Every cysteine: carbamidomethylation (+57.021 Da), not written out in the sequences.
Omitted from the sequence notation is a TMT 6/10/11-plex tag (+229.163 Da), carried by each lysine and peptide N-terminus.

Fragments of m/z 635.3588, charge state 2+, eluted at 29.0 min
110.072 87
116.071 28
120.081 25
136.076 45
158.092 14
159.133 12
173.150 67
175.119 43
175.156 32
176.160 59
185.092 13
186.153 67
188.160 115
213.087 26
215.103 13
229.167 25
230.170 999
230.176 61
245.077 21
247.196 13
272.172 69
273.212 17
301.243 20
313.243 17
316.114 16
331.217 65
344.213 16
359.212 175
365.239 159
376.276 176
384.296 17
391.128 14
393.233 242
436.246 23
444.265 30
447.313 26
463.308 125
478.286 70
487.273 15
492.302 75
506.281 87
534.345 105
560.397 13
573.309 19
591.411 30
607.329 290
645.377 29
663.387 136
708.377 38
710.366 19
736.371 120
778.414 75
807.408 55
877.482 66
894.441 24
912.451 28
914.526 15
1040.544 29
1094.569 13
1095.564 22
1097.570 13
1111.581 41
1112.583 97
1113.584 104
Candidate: YVDEASK (prob. 0.99)
Calculated mass: 1268.7018 Da; Matched intensity: 60%; Source protein: Small ribosomal subunit protein uS9 (RPS16, P62249); Protein positions: 99-105; Precursor neutral mass: 1268.703 Da
Explained peaks:
| m/z | ion |
|---|---|
| 136.076 | immonium Y |
| 230.170 | cleaved tag |
| 316.114 | int. DEA |
| 365.239 | a1 |
| 376.276 | y1 |
| 393.233 | b1 |
| 463.308 | y2 |
| 492.302 | b2 |
| 534.345 | y3 |
| 607.329 | b3 |
| 645.377 | y4-H2O |
| 663.387 | y4 |
| 708.377 | a4 |
| 736.371 | b4 |
| 778.414 | y5 |
| 807.408 | b5 |
| 877.482 | y6 |
| 894.441 | b6 |

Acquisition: The sample material stems from Homo sapiens. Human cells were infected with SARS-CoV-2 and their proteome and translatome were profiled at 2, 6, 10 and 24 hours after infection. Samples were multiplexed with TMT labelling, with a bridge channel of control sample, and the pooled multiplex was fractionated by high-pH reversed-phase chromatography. Sample details: run type: fraction series; material: cells; fraction: 3. Protease for the digest: trypsin. Fragmentation by HCD; spectra measured on Q Exactive HF.